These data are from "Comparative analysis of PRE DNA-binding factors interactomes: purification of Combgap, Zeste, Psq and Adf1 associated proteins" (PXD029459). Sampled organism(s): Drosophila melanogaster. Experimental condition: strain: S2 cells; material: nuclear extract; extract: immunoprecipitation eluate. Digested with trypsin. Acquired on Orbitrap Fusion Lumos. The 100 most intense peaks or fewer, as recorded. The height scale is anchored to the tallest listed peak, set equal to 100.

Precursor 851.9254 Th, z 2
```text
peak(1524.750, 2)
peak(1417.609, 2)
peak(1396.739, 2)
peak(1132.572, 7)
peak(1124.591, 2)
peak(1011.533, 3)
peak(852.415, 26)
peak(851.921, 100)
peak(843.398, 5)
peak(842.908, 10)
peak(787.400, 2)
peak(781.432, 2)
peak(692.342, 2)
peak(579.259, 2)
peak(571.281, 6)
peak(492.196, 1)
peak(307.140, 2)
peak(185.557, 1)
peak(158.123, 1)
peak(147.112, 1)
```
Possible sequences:
- ERDAVPITEIGSQC(+57.02)K	99%
Matched intensity: 79%; Bond coverage: 7 of 14; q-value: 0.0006; Neutral mass: 1701.836 Da
What each peak is:
* 147.11 = y1
* 307.14 = y2
* 579.26 = y5
* 692.34 = y6
* 1132.57 = y10
* 787.40 = y14++
* 571.28 = b5
* 781.43 = b7
* 1124.59 = b10
* 842.91 = precursor-H2O++
* 843.40 = precursor-NH3++
* 851.92 = precursor++